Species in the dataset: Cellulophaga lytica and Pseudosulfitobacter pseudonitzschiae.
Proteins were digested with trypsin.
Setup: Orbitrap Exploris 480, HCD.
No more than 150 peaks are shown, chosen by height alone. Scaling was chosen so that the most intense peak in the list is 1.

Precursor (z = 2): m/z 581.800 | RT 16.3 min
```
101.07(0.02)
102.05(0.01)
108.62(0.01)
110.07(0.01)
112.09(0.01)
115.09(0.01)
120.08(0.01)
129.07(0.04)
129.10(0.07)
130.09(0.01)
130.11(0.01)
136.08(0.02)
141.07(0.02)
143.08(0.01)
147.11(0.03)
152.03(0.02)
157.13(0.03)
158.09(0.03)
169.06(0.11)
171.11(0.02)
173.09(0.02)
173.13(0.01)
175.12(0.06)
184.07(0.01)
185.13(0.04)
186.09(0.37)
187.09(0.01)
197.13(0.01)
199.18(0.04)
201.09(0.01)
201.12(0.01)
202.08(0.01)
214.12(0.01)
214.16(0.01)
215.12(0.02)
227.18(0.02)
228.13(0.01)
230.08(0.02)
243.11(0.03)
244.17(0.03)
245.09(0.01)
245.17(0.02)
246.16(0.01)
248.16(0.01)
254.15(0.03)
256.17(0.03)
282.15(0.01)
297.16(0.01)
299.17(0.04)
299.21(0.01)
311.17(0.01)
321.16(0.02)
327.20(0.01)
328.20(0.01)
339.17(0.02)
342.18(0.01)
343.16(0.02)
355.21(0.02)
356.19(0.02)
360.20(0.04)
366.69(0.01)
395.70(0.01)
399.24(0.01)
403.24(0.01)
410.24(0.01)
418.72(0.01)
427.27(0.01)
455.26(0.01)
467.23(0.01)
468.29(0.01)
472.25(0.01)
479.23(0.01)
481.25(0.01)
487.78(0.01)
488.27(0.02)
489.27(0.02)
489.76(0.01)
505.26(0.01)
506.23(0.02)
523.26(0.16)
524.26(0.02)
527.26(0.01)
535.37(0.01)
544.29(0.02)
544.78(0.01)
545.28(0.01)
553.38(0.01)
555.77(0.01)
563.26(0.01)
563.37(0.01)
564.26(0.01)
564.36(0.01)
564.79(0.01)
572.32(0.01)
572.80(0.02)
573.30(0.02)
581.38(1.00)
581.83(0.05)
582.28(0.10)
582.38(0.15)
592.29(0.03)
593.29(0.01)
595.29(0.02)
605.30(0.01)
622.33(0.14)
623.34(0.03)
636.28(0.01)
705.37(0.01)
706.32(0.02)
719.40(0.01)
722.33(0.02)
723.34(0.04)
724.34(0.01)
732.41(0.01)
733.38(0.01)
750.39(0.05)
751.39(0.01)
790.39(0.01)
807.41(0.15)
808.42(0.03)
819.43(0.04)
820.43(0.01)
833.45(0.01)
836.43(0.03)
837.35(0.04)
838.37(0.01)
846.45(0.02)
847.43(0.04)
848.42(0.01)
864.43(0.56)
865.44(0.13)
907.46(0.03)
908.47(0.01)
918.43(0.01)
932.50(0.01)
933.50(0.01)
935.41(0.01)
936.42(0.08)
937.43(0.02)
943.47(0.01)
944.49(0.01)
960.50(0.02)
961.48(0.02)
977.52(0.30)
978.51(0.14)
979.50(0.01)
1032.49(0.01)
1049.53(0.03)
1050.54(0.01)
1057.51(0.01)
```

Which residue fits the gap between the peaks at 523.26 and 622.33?
Gap: 99.07 | Match: valine (V) | Residue mass: 99.07

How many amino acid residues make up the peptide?
The peptide has 11 residues.

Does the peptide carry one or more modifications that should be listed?
No modification to report.

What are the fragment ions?
* 101.07 = Q immonium
* 112.09 = R-NH3 immonium
* 136.08 = Y immonium
* 158.09 = a2
* 169.06 = b2-NH3
* 171.11 = int LG
* 175.12 = y1
* 186.09 = b2
* 187.09 = b2 isotope
* 228.13 = int QV
* 243.11 = int GGQ
* 246.16 = y2
* 282.15 = b3-NH3
* 299.17 = b3
* 328.20 = a4
* 339.17 = b4-NH3
* 342.18 = int GGQV
* 356.19 = b4
* 360.20 = y3
* 395.70 = y7-NH3++
* 506.23 = y4-NH3
* 523.26 = y4
* 524.26 = y4 isotope
* 605.30 = y5-NH3
* 622.33 = y5
* 623.34 = y5 isotope
* 750.39 = y6
* 751.39 = y6 isotope
* 790.39 = y7-NH3
* 807.41 = y7
* 808.42 = y7 isotope
* 864.43 = y8
* 865.44 = y8 isotope
* 960.50 = y9-NH3
* 977.52 = y9
* 978.51 = y9 isotope

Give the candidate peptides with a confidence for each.
GQLGGQVYNAR
Confidence: very likely, 90%

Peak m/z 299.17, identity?
The peak at m/z 299.17 comes from b3, that is, the first 3 residues (GQL), charge 1+.

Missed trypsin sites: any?
No, none.